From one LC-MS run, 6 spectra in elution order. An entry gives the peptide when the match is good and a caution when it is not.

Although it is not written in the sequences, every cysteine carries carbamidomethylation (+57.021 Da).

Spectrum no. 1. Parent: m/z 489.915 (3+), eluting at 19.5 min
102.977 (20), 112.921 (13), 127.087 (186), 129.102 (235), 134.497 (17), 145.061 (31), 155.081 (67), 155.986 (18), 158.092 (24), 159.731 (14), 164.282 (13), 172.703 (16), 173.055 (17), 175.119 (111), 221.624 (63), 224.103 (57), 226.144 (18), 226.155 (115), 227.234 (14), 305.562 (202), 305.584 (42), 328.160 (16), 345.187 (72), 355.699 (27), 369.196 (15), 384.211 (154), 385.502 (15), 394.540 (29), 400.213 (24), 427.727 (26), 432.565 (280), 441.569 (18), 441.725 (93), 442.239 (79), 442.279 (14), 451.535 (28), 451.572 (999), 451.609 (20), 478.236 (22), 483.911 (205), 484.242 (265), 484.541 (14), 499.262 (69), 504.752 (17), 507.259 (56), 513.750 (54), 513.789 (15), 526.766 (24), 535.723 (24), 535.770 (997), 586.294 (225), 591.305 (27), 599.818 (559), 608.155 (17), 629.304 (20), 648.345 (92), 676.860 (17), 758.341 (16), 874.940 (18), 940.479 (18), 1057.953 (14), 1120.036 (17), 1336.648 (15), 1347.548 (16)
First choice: DGPKGVRGDSGPP(ox)GR
ID confidence: 0.75
Ions assigned:
y1: 175.119
y3: 345.187
y4: 442.239
y4^2: 221.624
y5: 499.262
y6: 586.294
y8: 758.341
y10^2: 507.259
y11^2: 535.770
y12^2: 599.818
y12^3: 400.213
y13^2: 648.345
y13^3: 432.565
y14^2: 676.860
y14^3: 451.572
b2: 173.055
b7^2: 355.699
b8^2: 384.211
b9^2: 441.725
b11^2: 513.750
y1-NH3: 158.092
y3-NH3: 328.160
y11-H2O^2: 526.766
y12-NH3^2: 591.305
a2: 145.061
precursor-H2O^3: 483.911
precursor-NH3^3: 484.242
int. GP-CO: 127.087
int. GP: 155.081
int. PK: 226.155

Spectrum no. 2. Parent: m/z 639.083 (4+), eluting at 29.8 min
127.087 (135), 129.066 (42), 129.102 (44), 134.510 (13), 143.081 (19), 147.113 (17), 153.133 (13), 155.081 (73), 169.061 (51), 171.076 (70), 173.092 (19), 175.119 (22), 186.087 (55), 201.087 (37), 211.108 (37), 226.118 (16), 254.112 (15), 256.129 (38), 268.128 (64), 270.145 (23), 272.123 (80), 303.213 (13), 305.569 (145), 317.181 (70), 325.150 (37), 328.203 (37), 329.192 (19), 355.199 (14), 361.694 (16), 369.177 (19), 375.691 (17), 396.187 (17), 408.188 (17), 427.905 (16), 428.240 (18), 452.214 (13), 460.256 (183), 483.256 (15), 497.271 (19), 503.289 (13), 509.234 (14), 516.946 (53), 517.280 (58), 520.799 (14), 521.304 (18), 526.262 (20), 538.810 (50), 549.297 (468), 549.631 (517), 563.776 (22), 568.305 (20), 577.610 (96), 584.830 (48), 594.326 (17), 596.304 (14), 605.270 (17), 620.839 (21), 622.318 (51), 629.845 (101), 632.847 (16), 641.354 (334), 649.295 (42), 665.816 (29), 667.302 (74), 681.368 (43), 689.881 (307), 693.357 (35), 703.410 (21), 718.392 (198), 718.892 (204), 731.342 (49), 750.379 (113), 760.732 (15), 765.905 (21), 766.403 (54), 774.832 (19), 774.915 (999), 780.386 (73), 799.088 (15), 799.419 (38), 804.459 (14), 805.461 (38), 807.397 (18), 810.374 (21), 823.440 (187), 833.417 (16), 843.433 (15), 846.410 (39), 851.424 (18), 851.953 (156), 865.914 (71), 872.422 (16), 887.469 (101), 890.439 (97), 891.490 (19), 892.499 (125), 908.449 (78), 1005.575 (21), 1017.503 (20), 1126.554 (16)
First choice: TGPP(ox)GPSGIAGPP(ox)GPP(ox)GAAGKEGIRGPR
ID confidence: 0.55
Also possible: TGP(ox)PGPSGIAGPP(ox)GPP(ox)GAAGKEGIRGPR (0.15)
The site of the modification is ambiguous.
Ions assigned, assuming the first:
y1: 175.119
y3: 329.192
y6^2: 328.203
y10^2: 520.799
y12^2: 584.830
y13^2: 641.354
y13^3: 427.905
y14^2: 689.881
y14^3: 460.256
y15^2: 718.392
y16^2: 774.915
y16^3: 516.946
y17^2: 823.440
y17^3: 549.297
y18^2: 851.953
y18^3: 568.305
y19^2: 887.469
y26^3: 799.088
b3: 256.129
b4: 369.177
b8: 667.302
b9: 780.386
b10: 851.424
b11: 908.449
y14-NH3^2: 681.368
y16-H2O^2: 765.905
y16-NH3^2: 766.403
y18-NH3^2: 843.433
b5-H2O: 408.188
b8-H2O: 649.295
b10-H2O: 833.417
b11-H2O: 890.439
int. GP-CO: 127.087
int. AG: 129.066
int. AA: 143.081
int. GP: 155.081
int. P(ox)G: 171.076
int. PP(ox): 211.108
int. AGP: 226.118
int. GPP(ox): 268.128
int. GPP(ox)G: 325.150
int. PSGI: 355.199
int. PP(ox)GPS: 452.214
int. PSGIAG: 483.256
int. PP(ox)GPSG: 509.234
y13^3 M+1: 428.240
y16^3 M+1: 517.280
y10^2 M+1: 521.304
y17^3 M+1: 549.631
y15^2 M+1: 718.892
y26^3 M+1: 799.419

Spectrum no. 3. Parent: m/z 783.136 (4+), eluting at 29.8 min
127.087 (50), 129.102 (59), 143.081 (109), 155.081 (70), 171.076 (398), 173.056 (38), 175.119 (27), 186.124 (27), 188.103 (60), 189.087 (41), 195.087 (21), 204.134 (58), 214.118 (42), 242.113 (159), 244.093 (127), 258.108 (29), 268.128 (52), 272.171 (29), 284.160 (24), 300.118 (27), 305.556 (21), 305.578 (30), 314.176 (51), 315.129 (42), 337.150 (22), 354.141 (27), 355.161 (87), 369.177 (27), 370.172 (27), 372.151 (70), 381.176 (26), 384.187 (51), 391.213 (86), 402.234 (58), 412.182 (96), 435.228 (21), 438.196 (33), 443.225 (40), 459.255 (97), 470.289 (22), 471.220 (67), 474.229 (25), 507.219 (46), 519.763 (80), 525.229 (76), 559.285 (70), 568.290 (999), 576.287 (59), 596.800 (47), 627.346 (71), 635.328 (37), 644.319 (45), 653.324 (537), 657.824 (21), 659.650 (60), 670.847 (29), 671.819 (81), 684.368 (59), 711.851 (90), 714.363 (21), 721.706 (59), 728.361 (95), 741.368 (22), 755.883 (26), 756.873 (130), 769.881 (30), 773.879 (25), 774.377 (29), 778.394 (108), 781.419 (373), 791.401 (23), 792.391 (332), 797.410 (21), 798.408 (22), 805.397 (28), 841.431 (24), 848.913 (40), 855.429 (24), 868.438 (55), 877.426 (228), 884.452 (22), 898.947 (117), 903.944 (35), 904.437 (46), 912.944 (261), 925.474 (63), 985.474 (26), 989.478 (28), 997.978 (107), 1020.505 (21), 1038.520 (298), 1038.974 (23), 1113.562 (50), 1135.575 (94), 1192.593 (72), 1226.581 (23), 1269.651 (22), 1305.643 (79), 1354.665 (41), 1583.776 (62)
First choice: DGAAGVKGDRGETGALGAP(ox)GAP(ox)GPP(ox)GSPGPAGPTGK
ID confidence: 0.75
Ions assigned:
y2: 204.134
y4: 402.234
y5: 459.255
y7: 627.346
y7^2: 314.176
y8: 684.368
y9: 781.419
y9^2: 391.213
y11: 925.474
y12: 1038.520
y12^2: 519.763
y13: 1135.575
y13^2: 568.290
y14: 1192.593
y14^2: 596.800
y15: 1305.643
y15^2: 653.324
y18^2: 773.879
b2: 173.056
b3: 244.093
b4: 315.129
b5: 372.151
b6: 471.220
b15^2: 671.819
b16^2: 728.361
b17^2: 756.873
b18: 1583.776
b18^2: 792.391
b19^2: 848.913
b20^2: 877.426
b21^2: 912.944
b23^2: 997.978
y1-H2O: 129.102
y2-H2O: 186.124
y12-H2O: 1020.505
y13-H2O^2: 559.285
y15-H2O^2: 644.319
b5-H2O: 354.141
b21-H2O^2: 903.944
b21-NH3^2: 904.437
a6: 443.225
int. GP-CO: 127.087
int. AA: 143.081
int. GP: 155.081
int. P(ox)G: 171.076
int. GAP(ox): 242.113
int. P(ox)GS: 258.108
int. P(ox)GP: 268.128
int. P(ox)GAP(ox): 355.161
int. P(ox)GPP(ox): 381.176
int. P(ox)GAP(ox)G: 412.182
int. P(ox)GPP(ox)G: 438.196
int. P(ox)GPP(ox)GS: 525.229
y18^2 M+1: 774.377

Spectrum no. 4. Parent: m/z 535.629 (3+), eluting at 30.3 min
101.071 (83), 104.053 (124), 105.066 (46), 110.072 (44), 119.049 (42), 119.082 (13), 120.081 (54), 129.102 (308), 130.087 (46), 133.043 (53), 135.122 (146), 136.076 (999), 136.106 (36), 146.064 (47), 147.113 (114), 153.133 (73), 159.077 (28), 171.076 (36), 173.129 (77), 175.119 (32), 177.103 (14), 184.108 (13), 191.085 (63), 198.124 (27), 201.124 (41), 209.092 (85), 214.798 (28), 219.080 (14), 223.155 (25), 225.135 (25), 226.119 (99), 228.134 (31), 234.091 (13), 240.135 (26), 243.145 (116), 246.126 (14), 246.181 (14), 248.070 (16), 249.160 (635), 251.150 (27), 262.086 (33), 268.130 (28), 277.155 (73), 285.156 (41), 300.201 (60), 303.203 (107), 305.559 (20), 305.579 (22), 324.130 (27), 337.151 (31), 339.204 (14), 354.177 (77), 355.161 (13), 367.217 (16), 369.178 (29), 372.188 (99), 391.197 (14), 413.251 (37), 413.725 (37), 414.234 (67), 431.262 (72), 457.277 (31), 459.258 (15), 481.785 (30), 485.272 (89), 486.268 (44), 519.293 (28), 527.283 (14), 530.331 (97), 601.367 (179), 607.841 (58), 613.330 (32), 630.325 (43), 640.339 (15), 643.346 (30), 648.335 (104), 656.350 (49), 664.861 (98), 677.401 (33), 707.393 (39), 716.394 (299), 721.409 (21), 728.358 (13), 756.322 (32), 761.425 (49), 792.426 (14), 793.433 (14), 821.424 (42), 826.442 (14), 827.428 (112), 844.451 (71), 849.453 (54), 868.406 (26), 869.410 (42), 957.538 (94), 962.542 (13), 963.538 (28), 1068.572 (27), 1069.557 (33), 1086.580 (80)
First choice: YINKEIQN(deam)AVQGVK
ID confidence: 0.99
Ions assigned:
y1: 147.113
y2: 246.181
y3: 303.203
y4: 431.262
y5: 530.331
y6: 601.367
y7: 716.394
y8: 844.451
y9: 957.538
y10: 1086.580
y11^2: 607.841
y12^2: 664.861
y13^2: 721.409
b2: 277.155
b3: 391.197
b4: 519.293
b5: 648.335
b6: 761.425
y1-H2O: 129.102
y1-NH3: 130.087
y4-H2O: 413.251
y4-NH3: 414.234
y8-NH3: 827.428
y10-H2O: 1068.572
y10-NH3: 1069.557
y12-NH3^2: 656.350
b5-H2O: 630.325
a2: 249.160
int. IN: 228.134
int. NK: 243.145
int. VQG: 285.156
int. NKE-H2O: 354.177
int. NKE: 372.188
int. INKE: 485.272
immonium Q: 101.071
immonium Y: 136.076

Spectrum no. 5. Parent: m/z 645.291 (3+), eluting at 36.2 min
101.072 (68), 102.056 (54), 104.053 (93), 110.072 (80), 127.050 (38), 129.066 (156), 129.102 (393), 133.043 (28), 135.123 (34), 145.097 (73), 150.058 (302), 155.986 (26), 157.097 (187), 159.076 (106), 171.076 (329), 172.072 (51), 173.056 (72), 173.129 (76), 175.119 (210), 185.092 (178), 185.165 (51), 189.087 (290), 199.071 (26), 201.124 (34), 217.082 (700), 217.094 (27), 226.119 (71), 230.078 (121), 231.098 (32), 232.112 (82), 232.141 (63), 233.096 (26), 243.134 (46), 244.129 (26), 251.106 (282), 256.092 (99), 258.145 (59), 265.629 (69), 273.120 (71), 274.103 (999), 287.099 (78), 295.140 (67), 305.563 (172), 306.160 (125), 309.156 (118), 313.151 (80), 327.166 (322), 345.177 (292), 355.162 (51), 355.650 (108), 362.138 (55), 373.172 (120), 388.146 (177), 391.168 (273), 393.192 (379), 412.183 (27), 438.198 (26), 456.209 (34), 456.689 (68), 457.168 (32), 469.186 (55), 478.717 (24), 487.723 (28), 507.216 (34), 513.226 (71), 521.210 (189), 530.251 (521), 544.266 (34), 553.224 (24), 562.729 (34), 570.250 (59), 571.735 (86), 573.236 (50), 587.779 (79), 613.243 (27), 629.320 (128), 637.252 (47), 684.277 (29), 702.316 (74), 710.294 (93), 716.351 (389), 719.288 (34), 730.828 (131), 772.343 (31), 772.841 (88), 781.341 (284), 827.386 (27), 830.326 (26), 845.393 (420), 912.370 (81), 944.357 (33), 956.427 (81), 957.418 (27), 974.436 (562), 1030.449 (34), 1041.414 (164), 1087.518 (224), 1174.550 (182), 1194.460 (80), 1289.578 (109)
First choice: TDGVTGNDSLEESVHSMR
ID confidence: 0.99
Ions assigned:
y1: 175.119
y2: 306.160
y3: 393.192
y4: 530.251
y4^2: 265.629
y5: 629.320
y6: 716.351
y7: 845.393
y8: 974.436
y8^2: 487.723
y9: 1087.518
y9^2: 544.266
y10: 1174.550
y10^2: 587.779
y11: 1289.578
y12^2: 702.316
y13^2: 730.828
b2: 217.082
b3: 274.103
b4: 373.172
y7-H2O: 827.386
y8-H2O: 956.427
y8-NH3: 957.418
y8-H2O^2: 478.717
y14-H2O^2: 772.343
y14-NH3^2: 772.841
b2-H2O: 199.071
b3-H2O: 256.092
b4-H2O: 355.162
b5-H2O: 456.209
b6-H2O: 513.226
a2: 189.087
a4: 345.177
int. GV-CO: 129.102
int. GV: 157.097
int. TG: 159.076
int. GN: 172.072
int. DG: 173.056
int. VT-CO: 173.129
int. VT: 201.124
int. ND: 230.078
int. LE: 243.134
int. GVT: 258.145
int. TGN: 273.120
int. GND: 287.099
int. TGND: 388.146
immonium E: 102.056
immonium M: 104.053
immonium H: 110.072

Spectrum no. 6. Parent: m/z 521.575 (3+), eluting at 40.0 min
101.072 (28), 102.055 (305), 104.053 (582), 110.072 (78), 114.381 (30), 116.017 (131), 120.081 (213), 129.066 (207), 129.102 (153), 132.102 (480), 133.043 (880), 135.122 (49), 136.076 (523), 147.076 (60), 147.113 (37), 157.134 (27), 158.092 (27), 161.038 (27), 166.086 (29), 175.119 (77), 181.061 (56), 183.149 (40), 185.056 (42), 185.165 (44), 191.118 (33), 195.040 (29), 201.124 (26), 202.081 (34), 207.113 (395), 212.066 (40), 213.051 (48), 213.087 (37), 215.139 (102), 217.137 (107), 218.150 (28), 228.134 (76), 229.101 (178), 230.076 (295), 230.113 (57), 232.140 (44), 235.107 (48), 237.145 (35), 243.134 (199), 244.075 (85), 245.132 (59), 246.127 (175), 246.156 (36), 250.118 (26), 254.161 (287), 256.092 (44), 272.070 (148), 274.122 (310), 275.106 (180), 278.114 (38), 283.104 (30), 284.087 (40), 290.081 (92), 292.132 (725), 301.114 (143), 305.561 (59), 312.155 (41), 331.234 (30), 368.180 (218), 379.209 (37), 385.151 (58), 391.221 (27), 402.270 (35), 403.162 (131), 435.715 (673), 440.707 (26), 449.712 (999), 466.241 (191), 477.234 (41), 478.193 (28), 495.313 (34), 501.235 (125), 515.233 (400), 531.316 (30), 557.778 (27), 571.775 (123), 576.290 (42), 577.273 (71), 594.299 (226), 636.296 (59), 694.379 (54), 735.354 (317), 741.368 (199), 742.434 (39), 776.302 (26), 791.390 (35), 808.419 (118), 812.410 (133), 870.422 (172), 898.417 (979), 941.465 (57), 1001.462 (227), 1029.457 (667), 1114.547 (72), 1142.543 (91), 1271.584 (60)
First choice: RPHETGGYMLECL
ID confidence: 0.99
Ions assigned:
y1: 132.102
y2: 292.132
b2: 254.161
b3: 391.221
b7: 735.354
b7^2: 368.180
b8: 898.417
b8^2: 449.712
b9: 1029.457
b9^2: 515.233
b10: 1142.543
b10^2: 571.775
b11: 1271.584
b11^2: 636.296
y2-H2O: 274.122
y3-H2O: 403.162
b8-H2O^2: 440.707
a8: 870.422
a9: 1001.462
a10: 1114.547
int. LE-CO: 215.139
int. ML-CO: 217.137
int. LE: 243.134
int. ML: 245.132
int. EC-H2O: 272.070
int. GGY: 278.114
int. EC: 290.081
immonium E: 102.055
immonium M: 104.053
immonium H: 110.072
immonium C(cam): 133.043
immonium Y: 136.076

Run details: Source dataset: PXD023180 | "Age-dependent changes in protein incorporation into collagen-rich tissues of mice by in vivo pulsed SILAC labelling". The sample material stems from Mus musculus. Recorded for this sample: treatment: pulsed SILAC heavy lysine diet. The sample was digested using trypsin. Fragmentation used: HCD.